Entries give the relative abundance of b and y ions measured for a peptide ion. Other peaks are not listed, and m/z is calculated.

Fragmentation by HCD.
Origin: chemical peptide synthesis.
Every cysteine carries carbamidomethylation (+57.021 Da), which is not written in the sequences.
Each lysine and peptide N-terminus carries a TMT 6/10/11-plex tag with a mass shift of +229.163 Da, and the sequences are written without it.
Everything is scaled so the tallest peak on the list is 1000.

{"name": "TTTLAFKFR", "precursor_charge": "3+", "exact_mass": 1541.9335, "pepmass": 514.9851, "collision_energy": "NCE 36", "m_z": [175.12, 322.19, 331.22, 413.76, 432.27, 449.28, 505.82, 533.31, 556.34, 606.87, 611.38, 646.40, 679.45, 684.92, 717.43, 826.51, 864.50, 897.55, 1010.63, 1111.68], "y": [760, 100, 190, 70, 270, 100, 150, 1000, 190, 540, 1000, 700, 120, 770, 670, 200, 180, 370, 170, 140], "annotation": ["y1", "y2", "b1", "y4^2", "b2", "y5^2", "y6^2", "b3", "y7^2", "y8^2", "b7^2", "b4", "y3", "b8^2", "b5", "y4", "b6", "y5", "y6", "y7"]}

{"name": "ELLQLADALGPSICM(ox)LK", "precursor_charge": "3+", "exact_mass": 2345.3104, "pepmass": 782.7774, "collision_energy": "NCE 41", "m_z": [359.21, 376.28, 398.72, 472.30, 489.36, 547.30, 585.38, 636.40, 713.44, 796.43, 826.52, 897.56, 909.51, 994.56, 996.54, 1012.59, 1083.62, 1093.59, 1150.62, 1196.71, 1253.73], "y": [170, 390, 50, 370, 280, 50, 520, 90, 1000, 160, 230, 100, 30, 10, 40, 440, 210, 50, 40, 40, 40], "annotation": ["b1", "y1", "y4^2", "b2", "y2", "y7^2", "b3", "y3", "b4", "y4", "b5", "b6", "y5", "y16^2", "y6", "b7", "b8", "y7", "y8", "b9", "b10"]}

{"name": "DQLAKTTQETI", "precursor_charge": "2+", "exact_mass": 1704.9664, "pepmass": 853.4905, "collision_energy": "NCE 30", "m_z": [132.10, 233.15, 345.20, 473.26, 507.82, 558.34, 586.34, 608.87, 617.37, 657.38, 672.90, 737.42, 787.94, 1014.63, 1049.60, 1115.68, 1120.64, 1216.73, 1233.73, 1344.79, 1361.78], "y": [10, 30, 270, 120, 200, 180, 130, 160, 20, 110, 410, 1000, 680, 50, 70, 20, 100, 20, 40, 30, 70], "annotation": ["y1", "y2", "b1", "b2", "b5^2", "b6^2", "b3", "b7^2", "y9^2", "b4", "b8^2", "b9^2", "b10^2", "b5", "y7", "b6", "y8", "b7", "y9", "b8", "y10"]}

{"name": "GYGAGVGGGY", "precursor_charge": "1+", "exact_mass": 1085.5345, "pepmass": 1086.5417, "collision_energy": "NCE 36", "m_z": [182.08, 239.10, 287.19, 296.12, 353.15, 450.26, 452.21, 507.28, 509.24, 578.31, 635.34, 734.40, 791.42, 848.45, 905.47], "y": [40, 50, 460, 20, 30, 380, 10, 620, 10, 590, 1000, 190, 130, 80, 40], "annotation": ["y1", "y2", "b1", "y3", "y4", "b2", "y5", "b3", "y6", "b4", "b5", "b6", "b7", "b8", "b9"]}

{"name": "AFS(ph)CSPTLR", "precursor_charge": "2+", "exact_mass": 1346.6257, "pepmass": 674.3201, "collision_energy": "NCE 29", "m_z": [175.12, 288.20, 301.21, 448.28, 486.30, 573.34, 733.37, 862.34], "y": [1000, 100, 450, 210, 540, 190, 420, 90], "annotation": ["y1", "y2", "b1", "b2", "y4", "y5", "y6", "b5"]}

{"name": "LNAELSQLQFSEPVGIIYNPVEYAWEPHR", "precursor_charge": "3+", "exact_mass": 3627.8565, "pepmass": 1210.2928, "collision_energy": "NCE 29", "m_z": [175.12, 312.18, 343.25, 409.23, 457.30, 528.33, 538.27, 642.31, 657.38, 699.33, 724.35, 770.46, 780.87, 795.39, 837.41, 857.49, 922.46, 958.45, 985.55, 1020.52, 1087.50, 1098.64, 1186.56, 1226.69, 1283.62, 1373.76, 1397.66, 1460.79, 1560.72, 1589.84, 1673.81, 1785.96, 1843.91, 1956.06], "y": [167, 24, 71, 702, 60, 60, 226, 95, 322, 48, 214, 583, 48, 262, 24, 262, 83, 274, 762, 202, 238, 762, 83, 631, 1000, 310, 464, 226, 548, 774, 333, 83, 190, 48], "annotation": ["y1", "y2", "b1", "y3", "b2", "b3", "y4", "y10^2", "b4", "y11^2", "y5", "b5", "y12^2", "y6", "y13^2", "b6", "y15^2", "y7", "b7", "y17^2", "y8", "b8", "y9", "b9", "y10", "b10", "y11", "b11", "y12", "b12", "y13", "b14", "y15", "b16"]}

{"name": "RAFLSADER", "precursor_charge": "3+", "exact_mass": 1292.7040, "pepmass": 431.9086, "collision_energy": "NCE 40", "m_z": [175.12, 193.64, 229.16, 302.69, 304.16, 359.23, 386.27, 402.75, 419.19, 438.27, 457.31, 490.23, 495.78, 577.26, 604.38, 690.34, 717.46, 804.49, 837.41, 908.45, 990.56], "y": [500, 160, 50, 70, 1000, 30, 30, 130, 50, 50, 20, 50, 210, 200, 50, 50, 20, 30, 30, 30, 10], "annotation": ["y1", "b1^2", "b2^2", "b3^2", "y2", "b4^2", "b1", "b5^2", "y3", "b6^2", "b2", "y4", "b7^2", "y5", "b3", "y6", "b4", "b5", "y7", "y8", "b7"]}

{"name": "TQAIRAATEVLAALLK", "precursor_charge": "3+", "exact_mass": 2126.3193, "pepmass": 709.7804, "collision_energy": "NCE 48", "m_z": [331.22, 376.28, 400.25, 435.77, 459.28, 471.29, 489.36, 521.81, 530.31, 586.34, 602.44, 635.87, 643.40, 673.48, 692.41, 727.93, 744.52, 763.45, 799.50, 870.54, 941.57, 1042.62, 1171.66, 1270.73, 1383.82, 1454.85], "y": [220, 1000, 170, 30, 300, 40, 550, 90, 580, 910, 200, 450, 270, 140, 330, 210, 120, 60, 20, 20, 10, 20, 110, 50, 20, 10], "annotation": ["b1", "y1", "b5^2", "b6^2", "b2", "b7^2", "y2", "b8^2", "b3", "b9^2", "y3", "b10^2", "b4", "y4", "b11^2", "b12^2", "y5", "b13^2", "b5", "b6", "b7", "b8", "b9", "b10", "b11", "b12"]}

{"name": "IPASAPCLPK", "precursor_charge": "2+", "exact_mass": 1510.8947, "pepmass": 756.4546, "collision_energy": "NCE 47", "m_z": [343.25, 376.28, 440.31, 473.33, 511.34, 586.41, 598.38, 746.44, 843.50], "y": [700, 300, 40, 1000, 60, 70, 90, 30, 80], "annotation": ["b1", "y1", "b2", "y2", "b3", "y3", "b4", "y4", "y5"]}

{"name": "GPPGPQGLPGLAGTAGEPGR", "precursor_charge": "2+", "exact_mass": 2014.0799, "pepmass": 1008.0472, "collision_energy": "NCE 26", "m_z": [175.12, 287.19, 329.19, 384.24, 515.26, 538.32, 687.34, 744.36, 763.43, 815.40, 816.43, 820.45, 864.96, 933.54, 1082.56, 1195.64, 1200.69, 1252.66, 1271.73, 1477.78, 1631.85, 1686.90], "y": [30, 150, 420, 80, 30, 90, 20, 60, 60, 70, 30, 30, 1000, 350, 250, 20, 40, 40, 30, 30, 30, 60], "annotation": ["y1", "b1", "y3", "b2", "y5", "b4", "y7", "y8", "b6", "y9", "y18^2", "b7", "y19^2", "b8", "y12", "y13", "b11", "y14", "b12", "y16", "y18", "b17"]}

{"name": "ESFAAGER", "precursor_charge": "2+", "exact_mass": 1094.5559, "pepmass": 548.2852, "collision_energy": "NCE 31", "m_z": [175.12, 359.21, 432.22, 446.24, 503.26, 593.31, 650.33, 664.35, 735.39, 737.36, 792.41, 921.45], "y": [1000, 280, 40, 150, 60, 230, 110, 470, 490, 450, 430, 760], "annotation": ["y1", "b1", "y4", "b2", "y5", "b3", "y6", "b4", "b5", "y7", "b6", "b7"]}